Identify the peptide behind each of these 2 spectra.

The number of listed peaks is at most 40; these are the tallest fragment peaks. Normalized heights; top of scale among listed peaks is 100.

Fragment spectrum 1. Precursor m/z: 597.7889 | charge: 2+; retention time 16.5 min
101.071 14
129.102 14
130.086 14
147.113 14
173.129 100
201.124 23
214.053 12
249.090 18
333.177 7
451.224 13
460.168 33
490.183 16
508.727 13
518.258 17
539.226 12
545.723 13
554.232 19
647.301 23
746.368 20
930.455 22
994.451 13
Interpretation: TVTM(ox)VEGQGEK, probability 0.99
Modified residues: oxidation on M4 | Theoretical neutral mass: 1193.5598 Da
Peak labels: 147.11 [y1] | 333.18 [y3] | 518.26 [y5] | 647.30 [y6] | 746.37 [y7] | 994.45 [y9] | 201.12 [b2] | 129.10 [y1-H2O] | 130.09 [y1-NH3] | 930.46 [y9-CH4SO] | 173.13 [a2] | 249.09 [int. TM(ox)] | 101.07 [Q immonium]

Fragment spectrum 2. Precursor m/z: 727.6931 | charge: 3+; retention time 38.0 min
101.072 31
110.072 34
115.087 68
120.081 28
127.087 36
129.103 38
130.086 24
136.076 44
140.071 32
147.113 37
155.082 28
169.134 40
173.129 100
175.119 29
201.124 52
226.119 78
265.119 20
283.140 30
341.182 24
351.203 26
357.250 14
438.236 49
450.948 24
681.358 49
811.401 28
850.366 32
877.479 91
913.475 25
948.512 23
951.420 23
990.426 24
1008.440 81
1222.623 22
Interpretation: ESSRFQDTGPQAPVGSVYQK, probability 0.90
Modified residues: none | Theoretical neutral mass: 2180.0498 Da
Peak labels: 147.11 [y1] | 438.24 [y3] | 681.36 [y6] | 341.18 [y6^2+] | 877.48 [y8] | 948.51 [y9] | 850.37 [b7] | 951.42 [b8] | 1008.44 [b9] | 129.10 [y1-H2O] | 130.09 [y1-NH3] | 990.43 [b9-H2O] | 127.09 [int. GP-CO] | 155.08 [int. GP] | 226.12 [int. PQ] | 283.14 [int. GPQ] | 101.07 [Q immonium] | 120.08 [F immonium] | 136.08 [Y immonium]

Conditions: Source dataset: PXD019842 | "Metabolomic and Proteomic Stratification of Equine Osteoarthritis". Source species: Equus caballus. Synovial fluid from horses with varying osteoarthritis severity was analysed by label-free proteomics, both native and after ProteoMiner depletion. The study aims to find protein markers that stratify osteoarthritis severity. Digestion enzyme: trypsin. Spectra from Q Exactive.